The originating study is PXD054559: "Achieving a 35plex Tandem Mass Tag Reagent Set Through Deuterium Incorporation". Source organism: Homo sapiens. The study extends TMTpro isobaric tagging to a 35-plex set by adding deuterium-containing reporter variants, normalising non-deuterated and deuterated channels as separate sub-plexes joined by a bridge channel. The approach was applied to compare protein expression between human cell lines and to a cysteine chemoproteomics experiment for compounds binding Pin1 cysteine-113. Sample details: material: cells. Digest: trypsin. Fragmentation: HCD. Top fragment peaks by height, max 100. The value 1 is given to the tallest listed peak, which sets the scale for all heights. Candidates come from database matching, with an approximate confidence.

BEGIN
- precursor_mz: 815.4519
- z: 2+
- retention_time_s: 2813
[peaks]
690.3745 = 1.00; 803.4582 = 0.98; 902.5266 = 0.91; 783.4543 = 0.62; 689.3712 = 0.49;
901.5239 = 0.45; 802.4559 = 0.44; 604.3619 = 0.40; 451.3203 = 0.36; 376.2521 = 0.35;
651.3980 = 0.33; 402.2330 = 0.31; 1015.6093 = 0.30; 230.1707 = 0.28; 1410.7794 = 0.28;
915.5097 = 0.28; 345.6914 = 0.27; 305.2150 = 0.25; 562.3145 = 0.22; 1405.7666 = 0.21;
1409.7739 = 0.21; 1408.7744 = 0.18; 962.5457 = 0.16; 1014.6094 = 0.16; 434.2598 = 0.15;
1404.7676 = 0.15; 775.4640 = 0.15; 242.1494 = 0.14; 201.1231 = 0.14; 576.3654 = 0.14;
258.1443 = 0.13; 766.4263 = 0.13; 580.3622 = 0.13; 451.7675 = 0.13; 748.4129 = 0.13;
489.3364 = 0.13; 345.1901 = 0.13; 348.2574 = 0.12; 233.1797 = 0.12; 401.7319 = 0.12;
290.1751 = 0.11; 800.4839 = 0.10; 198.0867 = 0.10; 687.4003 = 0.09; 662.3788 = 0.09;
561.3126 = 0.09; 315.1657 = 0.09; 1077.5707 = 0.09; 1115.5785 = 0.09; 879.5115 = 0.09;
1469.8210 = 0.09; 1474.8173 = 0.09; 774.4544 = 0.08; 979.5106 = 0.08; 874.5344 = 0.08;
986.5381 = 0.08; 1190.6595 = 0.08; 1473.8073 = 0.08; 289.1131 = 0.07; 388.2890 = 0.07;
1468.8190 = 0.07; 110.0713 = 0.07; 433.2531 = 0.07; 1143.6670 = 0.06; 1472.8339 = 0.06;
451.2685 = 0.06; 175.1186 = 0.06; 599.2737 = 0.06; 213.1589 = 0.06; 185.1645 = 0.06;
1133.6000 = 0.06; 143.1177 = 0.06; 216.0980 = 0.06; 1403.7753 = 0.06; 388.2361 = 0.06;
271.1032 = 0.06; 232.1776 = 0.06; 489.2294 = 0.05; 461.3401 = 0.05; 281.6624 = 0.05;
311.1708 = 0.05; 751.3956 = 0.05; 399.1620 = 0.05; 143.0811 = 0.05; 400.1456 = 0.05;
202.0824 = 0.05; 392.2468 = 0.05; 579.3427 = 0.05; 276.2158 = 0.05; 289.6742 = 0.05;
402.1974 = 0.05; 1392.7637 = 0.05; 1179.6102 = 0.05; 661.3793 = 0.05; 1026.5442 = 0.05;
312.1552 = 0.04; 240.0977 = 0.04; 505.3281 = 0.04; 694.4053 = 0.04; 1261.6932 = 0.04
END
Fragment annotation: 305.2150 [tag ion], 348.2574 [a(1)], 376.2521 [b(1)], 451.3203 [y(1)], 461.3401 [a(2)], 489.3364 [b(2)], 576.3654 [a(3)], 580.3622 [y(2)], 604.3619 [b(3)], 651.3980 [y(3)], 687.4003 [b(4)-CH4SO], 748.4129 [y(4)-H2O], 751.3956 [b(4)], 766.4263 [y(4)], 783.4543 [precursor-CH4SO++], 800.4839 [b(5)-CH4SO], 879.5115 [y(5)], 915.5097 [b(6)-CH4SO], 962.5457 [y(6)-CH4SO], 979.5106 [b(6)], 1026.5442 [y(6)], 1077.5707 [y(7)-CH4SO], 1190.6595 [y(8)-CH4SO]
Putative peptide: [+304.2071]-ALDM[+15.9949]LDAEK[+304.2071] (confidence 0.99)
Formula: C58[13C]14H122N12[15N]4O23S; Monoisotopic mass: 1628.8941 Da; Precursor mass error: -2.9 ppm; Intensity explained: 27%; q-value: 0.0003; Order not fixed by the main ion series: none